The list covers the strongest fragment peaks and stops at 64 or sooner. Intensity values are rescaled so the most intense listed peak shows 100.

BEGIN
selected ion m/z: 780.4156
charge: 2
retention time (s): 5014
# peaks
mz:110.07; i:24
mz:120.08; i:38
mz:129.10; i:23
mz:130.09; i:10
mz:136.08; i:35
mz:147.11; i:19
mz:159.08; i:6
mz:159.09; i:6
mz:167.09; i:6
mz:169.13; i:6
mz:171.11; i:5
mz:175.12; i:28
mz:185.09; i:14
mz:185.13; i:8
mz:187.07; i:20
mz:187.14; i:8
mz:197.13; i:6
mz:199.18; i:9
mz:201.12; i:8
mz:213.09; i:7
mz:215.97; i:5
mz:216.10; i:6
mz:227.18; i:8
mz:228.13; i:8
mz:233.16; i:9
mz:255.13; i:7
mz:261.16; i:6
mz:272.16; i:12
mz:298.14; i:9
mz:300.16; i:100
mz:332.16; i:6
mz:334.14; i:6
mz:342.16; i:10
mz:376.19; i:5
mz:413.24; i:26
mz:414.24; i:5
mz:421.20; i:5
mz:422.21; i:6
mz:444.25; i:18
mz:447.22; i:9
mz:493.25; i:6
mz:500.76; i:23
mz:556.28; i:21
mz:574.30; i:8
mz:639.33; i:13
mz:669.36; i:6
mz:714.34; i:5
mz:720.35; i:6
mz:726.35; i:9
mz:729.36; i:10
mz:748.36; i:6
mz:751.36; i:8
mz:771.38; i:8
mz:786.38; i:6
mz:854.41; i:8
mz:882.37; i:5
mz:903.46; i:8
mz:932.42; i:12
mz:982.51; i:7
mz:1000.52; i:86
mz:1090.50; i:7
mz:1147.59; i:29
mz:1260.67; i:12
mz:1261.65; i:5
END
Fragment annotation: {"y_1": 147.11, "y_4": 556.28, "y_7": 903.46, "y_8": 1000.52, "y_8^2": 500.76, "y_9": 1147.59, "y_9^2": 574.30, "y_10": 1260.67, "b_2": 187.07, "b_3": 300.16, "b_4": 413.24, "y_1-H2O": 129.10, "y_1-NH3": 130.09, "y_8-H2O": 982.51, "a_2": 159.08, "a_3": 272.16, "int PS": 185.09, "int AI": 185.13, "int IL-CO": 199.18, "int SQ": 216.10, "int IL": 227.18, "int LF-CO": 233.16, "int LF": 261.16, "int FPS": 332.16, "int PSFIH[Carbamidomethyl]": 639.33, "int PSFIH[Carbamidomethyl]S": 726.35, "H immonium": 110.07, "F immonium": 120.08}
What it could be:
1. DAILFPSFIH[Carbamidomethyl]SQK 0.35
2. DALLFPSFIH[Carbamidomethyl]SQK 0.35
3. something else 0.30
These differ only by I and L, which have the same mass.
Observed mass: 1558.817 Da

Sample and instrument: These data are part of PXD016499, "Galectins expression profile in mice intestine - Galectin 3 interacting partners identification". The sample comes from Mus musculus. Recorded for this sample: strain: C57BL/6; material: jejunum enterocytes. The proteins underwent trypsin digestion. How were the ions fragmented? By HCD.